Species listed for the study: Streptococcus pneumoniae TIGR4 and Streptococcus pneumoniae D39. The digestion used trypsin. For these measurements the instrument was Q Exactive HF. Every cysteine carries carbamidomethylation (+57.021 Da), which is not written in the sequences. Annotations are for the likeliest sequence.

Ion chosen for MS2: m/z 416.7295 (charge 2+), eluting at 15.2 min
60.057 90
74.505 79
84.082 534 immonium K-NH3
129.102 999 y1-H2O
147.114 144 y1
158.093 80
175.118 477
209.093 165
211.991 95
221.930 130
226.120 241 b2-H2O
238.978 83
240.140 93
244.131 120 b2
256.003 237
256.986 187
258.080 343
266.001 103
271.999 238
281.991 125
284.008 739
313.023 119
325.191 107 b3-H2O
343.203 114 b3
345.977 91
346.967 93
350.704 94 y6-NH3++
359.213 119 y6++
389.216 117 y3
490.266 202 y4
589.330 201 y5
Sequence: DKVTNQK
How sure: 99%
Calculated monoisotopic mass: 831.4450 Da; Share of listed intensity explained: 46%; Protein's organism: Streptococcus pneumoniae; Neutral mass: 831.444 Da; Order not shown by the fragments: N5-Q6